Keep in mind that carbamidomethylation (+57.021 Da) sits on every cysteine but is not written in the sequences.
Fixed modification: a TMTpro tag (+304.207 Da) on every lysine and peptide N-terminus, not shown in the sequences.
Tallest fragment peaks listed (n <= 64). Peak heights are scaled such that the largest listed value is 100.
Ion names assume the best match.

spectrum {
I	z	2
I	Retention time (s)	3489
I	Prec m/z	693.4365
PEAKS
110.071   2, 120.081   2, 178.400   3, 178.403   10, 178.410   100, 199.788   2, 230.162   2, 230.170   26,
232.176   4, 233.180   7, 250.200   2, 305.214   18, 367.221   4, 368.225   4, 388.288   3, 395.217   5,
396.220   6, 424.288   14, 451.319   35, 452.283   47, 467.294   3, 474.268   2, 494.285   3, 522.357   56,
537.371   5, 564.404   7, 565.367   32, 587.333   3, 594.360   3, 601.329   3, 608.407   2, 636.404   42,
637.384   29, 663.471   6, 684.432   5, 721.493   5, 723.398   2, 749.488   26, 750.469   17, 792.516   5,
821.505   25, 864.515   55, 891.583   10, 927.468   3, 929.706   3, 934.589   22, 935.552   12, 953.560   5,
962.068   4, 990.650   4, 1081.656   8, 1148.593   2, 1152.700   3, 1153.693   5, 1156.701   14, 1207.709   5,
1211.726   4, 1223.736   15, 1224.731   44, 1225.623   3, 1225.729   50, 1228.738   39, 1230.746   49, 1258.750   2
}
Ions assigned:
* 120.08 = imm F
* 305.21 = tag ion
* 367.22 = y4-NH3++
* 424.29 = a1
* 451.32 = y1
* 452.28 = b1
* 522.36 = y2
* 537.37 = a2
* 565.37 = b2
* 608.41 = a3
* 636.40 = b3
* 637.38 = y3
* 684.43 = p-H2O++
* 721.49 = a4
* 749.49 = b4
* 750.47 = y4
* 821.51 = y5
* 864.52 = b5
* 934.59 = y6
* 935.55 = b6
Putative peptide: FLAIDAK
Confidence: confident
Mods: only the fixed ones | Molecular formula: C53[13C]14H110N10[15N]4O16 | Calculated mass: 1384.8575 Da | Precursor error: +0.7 ppm | Bonds covered: 6 of 6 | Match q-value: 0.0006 | From protein: Protein phosphatase 1G (PPM1G, O15355) | Residues: 98-104 | Precursor neutral mass: 1384.858 Da | Cleavage: one end was not made by the enzyme

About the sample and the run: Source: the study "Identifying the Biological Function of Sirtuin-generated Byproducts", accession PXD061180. The biological source of the sample is Homo sapiens. Recorded for this sample: strain: HCT116; material: cell lysate; extract: soluble fraction after 48-58 °C heat gradient; multiplexed treatments: water control, O-acetyl-ADP-ribose, ADP-ribose, nicotinamide, NAD, AMP (1 mM each). Enzyme: trypsin. The instrument in this experiment was Orbitrap Fusion Lumos; ions were fragmented by HCD.